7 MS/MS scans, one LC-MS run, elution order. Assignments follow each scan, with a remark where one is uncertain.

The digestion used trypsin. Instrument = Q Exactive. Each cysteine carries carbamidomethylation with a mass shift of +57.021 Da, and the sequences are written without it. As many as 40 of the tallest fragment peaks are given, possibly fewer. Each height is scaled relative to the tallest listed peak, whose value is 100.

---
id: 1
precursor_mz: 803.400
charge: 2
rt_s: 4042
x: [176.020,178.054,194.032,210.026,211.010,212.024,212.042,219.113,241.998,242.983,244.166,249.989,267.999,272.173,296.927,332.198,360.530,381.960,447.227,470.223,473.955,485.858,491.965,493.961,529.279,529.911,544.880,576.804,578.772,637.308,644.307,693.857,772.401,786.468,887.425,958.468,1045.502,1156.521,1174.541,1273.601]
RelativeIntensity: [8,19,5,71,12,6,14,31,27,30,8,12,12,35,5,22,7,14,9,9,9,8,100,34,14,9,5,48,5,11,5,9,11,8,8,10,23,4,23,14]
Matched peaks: y2 = 272.17 | y5 = 529.28 | y6 = 644.31 | y7 = 772.40 | y8 = 887.43 | y9 = 958.47 | y10 = 1045.50 | y11 = 1174.54 | y12 = 1273.60 | y12^2+ = 637.31 | y13^2+ = 693.86 | b2 = 219.11 | b3 = 332.20 | y11-H2O = 1156.52 | y11-H2O^2+ = 578.77
Best match: FAIVESADKDAGEPR via the M+1 peak - 0.99
Calculated monoisotopic mass: 1603.7842 Da
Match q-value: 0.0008

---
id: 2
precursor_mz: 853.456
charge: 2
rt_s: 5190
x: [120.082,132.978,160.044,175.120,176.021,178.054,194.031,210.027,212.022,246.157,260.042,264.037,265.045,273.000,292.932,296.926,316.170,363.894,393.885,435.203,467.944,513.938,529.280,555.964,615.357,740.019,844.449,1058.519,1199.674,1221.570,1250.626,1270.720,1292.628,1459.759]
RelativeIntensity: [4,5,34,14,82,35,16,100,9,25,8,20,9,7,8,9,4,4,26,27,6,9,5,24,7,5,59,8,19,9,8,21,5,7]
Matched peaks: y1 = 175.12 | y2 = 246.16 | y11 = 1199.67 | y12 = 1270.72 | b3 = 435.20 | b13 = 1459.76 | precursor-NH3^2+ = 844.45
Best match: RYDAVINQVGITEAR via the M+1 peak - 0.80; or other - 0.20

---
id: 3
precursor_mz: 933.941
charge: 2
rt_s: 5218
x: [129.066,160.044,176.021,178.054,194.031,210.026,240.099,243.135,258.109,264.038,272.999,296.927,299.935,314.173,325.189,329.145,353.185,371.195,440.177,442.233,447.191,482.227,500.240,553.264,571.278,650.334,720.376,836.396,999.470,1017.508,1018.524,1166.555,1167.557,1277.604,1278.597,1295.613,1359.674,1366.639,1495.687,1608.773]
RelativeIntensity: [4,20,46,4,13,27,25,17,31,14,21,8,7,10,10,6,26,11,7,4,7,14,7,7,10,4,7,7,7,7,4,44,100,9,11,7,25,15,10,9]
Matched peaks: y7 = 720.38 | y11 = 1166.56 | y12 = 1295.61 | y13 = 1366.64 | y14 = 1495.69 | y15 = 1608.77 | b2 = 258.11 | b3 = 371.20 | b4 = 500.24 | b5 = 571.28 | y12-H2O = 1277.60 | b2-H2O = 240.10 | b3-H2O = 353.19 | b4-H2O = 482.23 | b5-H2O = 553.26 | int LEA = 314.17 | int QLEA = 442.23 | int PAYD = 447.19 | y11 iso1 = 1167.56 | y12-H2O iso1 = 1278.60
Best match: EQLEAQ(deam)PAYDASSWAAK via the M+1 peak - 0.90
Calculated monoisotopic mass: 1864.8479 Da

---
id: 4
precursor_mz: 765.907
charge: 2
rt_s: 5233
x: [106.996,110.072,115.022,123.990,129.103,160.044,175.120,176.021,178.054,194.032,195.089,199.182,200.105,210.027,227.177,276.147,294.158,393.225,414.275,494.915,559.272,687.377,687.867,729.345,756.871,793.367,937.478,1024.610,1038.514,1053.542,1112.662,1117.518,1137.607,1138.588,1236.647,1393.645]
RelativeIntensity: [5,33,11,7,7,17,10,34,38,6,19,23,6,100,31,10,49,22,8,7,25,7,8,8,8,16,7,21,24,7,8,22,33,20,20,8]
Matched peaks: y1 = 175.12 | y8 = 937.48 | y9 = 1038.51 | y10 = 1137.61 | y11 = 1236.65 | b3 = 294.16 | b4 = 393.23 | b3-H2O = 276.15 | a2 = 129.10 | imm(H) = 110.07
Best match: GVHVVTVNDYLASR via the M+1 peak - 0.90
Calculated monoisotopic mass: 1528.7998 Da
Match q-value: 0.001

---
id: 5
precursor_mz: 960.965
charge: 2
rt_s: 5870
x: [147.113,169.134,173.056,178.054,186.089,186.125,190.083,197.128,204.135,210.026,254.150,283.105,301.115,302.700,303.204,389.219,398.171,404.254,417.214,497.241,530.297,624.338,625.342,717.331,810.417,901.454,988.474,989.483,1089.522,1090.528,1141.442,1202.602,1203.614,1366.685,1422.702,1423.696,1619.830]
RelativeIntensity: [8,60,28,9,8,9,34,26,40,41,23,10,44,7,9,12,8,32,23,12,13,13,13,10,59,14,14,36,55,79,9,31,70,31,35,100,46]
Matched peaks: y1 = 147.11 | y2 = 204.14 | y3 = 303.20 | y4 = 404.25 | y6 = 624.34 | y9 = 901.45 | y10 = 988.47 | y11 = 1089.52 | y12 = 1202.60 | y14 = 1422.70 | b2 = 173.06 | b3 = 301.12 | b4 = 398.17 | b5 = 497.24 | b7 = 717.33 | y2-H2O = 186.13 | b3-H2O = 283.11 | int PVG = 254.15 | int PVGY = 417.21 | int PVGYL = 530.30 | y6 iso1 = 625.34 | y10 iso1 = 989.48 | y11 iso1 = 1090.53 | y12 iso1 = 1203.61 | y14 iso1 = 1423.70
Best match: DGQPVGYLTSGGYGYTVGK via the M+2 peak - 0.99
Calculated monoisotopic mass: 1917.9109 Da
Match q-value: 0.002

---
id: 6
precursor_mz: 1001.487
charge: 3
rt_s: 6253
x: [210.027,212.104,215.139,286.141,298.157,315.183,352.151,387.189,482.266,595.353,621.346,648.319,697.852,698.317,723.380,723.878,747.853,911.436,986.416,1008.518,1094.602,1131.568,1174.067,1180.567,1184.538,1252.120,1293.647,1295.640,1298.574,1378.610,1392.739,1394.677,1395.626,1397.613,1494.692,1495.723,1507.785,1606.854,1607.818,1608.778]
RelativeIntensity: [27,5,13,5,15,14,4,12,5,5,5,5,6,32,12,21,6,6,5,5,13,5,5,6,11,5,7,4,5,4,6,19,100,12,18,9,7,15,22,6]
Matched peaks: y9 = 911.44 | y12 = 1184.54 | y13 = 1298.57 | y14 = 1395.63 | y14^2+ = 698.32 | y15 = 1494.69 | y15^2+ = 747.85 | b2 = 215.14 | b4 = 387.19 | b13 = 1295.64 | b13^2+ = 648.32 | b14 = 1394.68 | b14^2+ = 697.85 | b15 = 1507.79 | b16 = 1606.85 | y14-NH3 = 1378.61 | b5-H2O = 482.27 | int PN = 212.10 | int IGD = 286.14
Best match: TIGDLGVSNDSHVVIVPNGTDSSEFGGATR via the M+1 peak - 0.90
Calculated monoisotopic mass: 3000.4425 Da
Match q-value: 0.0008

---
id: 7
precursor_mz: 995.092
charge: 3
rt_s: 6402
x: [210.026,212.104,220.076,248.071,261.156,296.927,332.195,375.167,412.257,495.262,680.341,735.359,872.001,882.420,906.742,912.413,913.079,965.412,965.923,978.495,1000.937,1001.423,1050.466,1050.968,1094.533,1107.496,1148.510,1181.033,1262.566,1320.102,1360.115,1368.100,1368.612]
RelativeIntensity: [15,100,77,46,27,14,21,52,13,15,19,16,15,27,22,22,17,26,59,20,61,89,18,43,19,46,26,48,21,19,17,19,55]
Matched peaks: y2 = 261.16 | y3 = 332.20 | y4 = 495.26 | y6 = 680.34 | y8 = 882.42 | y10 = 1148.51 | y16^2+ = 965.41 | y17^2+ = 1000.94 | y18^2+ = 1050.47 | y19^2+ = 1107.50 | y20^2+ = 1181.03 | y21^2+ = 1262.57 | y23^2+ = 1368.10 | y23^3+ = 912.41 | b2 = 248.07 | a2 = 220.08 | int PN = 212.10 | int PNY = 375.17 | y18^2+ iso1 = 1050.97 | y23^2+ iso1 = 1368.61
Best match: CSPNYFNVAYQNDNFHEAMGQYANK via the M+1 peak - 0.98
Calculated monoisotopic mass: 2981.2497 Da
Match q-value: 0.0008